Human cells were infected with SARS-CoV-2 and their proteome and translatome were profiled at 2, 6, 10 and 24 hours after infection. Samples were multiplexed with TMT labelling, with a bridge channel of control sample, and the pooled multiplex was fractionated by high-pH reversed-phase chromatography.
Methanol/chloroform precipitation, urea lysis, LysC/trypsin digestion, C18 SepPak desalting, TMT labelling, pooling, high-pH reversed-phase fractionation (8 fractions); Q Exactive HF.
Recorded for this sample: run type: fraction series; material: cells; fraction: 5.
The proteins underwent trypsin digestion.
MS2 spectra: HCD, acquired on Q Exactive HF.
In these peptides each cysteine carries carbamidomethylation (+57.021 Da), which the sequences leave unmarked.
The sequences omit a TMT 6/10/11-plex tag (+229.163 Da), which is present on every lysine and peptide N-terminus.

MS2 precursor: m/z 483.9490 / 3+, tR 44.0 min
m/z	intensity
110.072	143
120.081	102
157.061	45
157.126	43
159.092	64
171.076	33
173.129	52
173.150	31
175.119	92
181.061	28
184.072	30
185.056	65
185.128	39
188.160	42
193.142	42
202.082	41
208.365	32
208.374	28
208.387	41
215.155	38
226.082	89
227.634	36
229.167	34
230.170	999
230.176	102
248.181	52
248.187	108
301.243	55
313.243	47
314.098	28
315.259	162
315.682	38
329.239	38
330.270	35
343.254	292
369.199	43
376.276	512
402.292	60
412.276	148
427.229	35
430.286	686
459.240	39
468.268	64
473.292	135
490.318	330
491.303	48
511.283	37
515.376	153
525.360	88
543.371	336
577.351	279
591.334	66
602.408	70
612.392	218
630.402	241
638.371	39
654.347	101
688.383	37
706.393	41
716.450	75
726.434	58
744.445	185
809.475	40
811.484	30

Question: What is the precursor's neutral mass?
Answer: M = (m/z − 1.00728) × 3 = 1448.825 Da.

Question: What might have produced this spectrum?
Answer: {"ISLSNESNK": 0.99}

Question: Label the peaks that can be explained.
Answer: 376.276 [y(1) +K], 490.318 [y(2) +N], 577.351 [y(3) +S], 706.393 [y(4) +E], 343.254 [b(1) +I], 430.286 [b(2) +S], 543.371 [b(3) +L], 630.402 [b(4) +S], 744.445 [b(5) +N], 473.292 [y(2)-NH3], 688.383 [y(4)-H2O], 412.276 [b(2)-H2O], 525.360 [b(3)-H2O], 612.392 [b(4)-H2O], 726.434 [b(5)-H2O], 315.259 [a(1)], 402.292 [a(2)], 515.376 [a(3)], 602.408 [a(4)], 716.450 [a(5)], 184.072 [int SN-H2O], 202.082 [int SN], 230.170 [tag ion]

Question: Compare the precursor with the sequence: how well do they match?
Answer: The computed m/z is 483.9486; the error is therefore +0.8 ppm.

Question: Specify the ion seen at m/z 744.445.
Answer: m/z 744.445: b(5), the first 5 residues (ISLSN), charge 1+.

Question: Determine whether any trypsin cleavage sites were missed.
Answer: Count: 0.

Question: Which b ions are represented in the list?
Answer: b1, b2, b3, b4 and b5.